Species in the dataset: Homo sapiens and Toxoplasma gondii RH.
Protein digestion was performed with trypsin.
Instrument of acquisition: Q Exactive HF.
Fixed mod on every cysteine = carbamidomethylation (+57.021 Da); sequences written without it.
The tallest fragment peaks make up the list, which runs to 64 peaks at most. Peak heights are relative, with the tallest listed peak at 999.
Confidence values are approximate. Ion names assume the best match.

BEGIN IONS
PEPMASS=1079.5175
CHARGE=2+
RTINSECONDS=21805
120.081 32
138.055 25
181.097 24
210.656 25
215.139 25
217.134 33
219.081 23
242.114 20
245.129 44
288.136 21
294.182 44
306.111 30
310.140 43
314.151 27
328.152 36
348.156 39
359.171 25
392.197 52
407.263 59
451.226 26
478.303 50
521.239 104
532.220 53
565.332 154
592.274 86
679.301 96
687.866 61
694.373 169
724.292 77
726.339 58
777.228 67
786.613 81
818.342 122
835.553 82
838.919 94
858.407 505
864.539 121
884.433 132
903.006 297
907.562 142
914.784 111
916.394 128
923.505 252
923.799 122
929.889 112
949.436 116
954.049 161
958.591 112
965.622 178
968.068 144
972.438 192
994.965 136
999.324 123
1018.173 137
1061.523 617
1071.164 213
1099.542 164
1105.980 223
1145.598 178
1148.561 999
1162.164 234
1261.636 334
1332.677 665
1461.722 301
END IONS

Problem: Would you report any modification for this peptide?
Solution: Yes. Mods: oxidation on M2.

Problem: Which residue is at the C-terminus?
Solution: Lysine (K).

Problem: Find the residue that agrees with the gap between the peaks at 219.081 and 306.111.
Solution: Gap 87.030: serine (S), residue mass 87.032.

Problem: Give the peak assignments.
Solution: 407.263 -> y3, 565.332 -> y5, 694.373 -> y6, 1061.523 -> y9, 1148.561 -> y10, 1261.636 -> y11, 1332.677 -> y12, 1461.722 -> y13, 219.081 -> b2, 306.111 -> b3, 242.114 -> b3-CH4SO, 532.220 -> b5-H2O, 348.156 -> int(FEA), 392.197 -> int(PFF), 521.239 -> int(PFFE), 592.274 -> int(PFFEA), 120.081 -> Imm-F

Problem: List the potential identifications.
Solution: AM(+15.99)SPFFEALSGFYEGTFLK [99%]

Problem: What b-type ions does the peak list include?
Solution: b2 and b3.

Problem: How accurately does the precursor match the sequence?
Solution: Calc. m/z 1079.5137, error +3.5 ppm.

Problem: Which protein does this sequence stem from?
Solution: Thioredoxin domain-containing protein (BN1205_086390, B9Q1X5, Toxoplasma gondii), residues 116 to 134.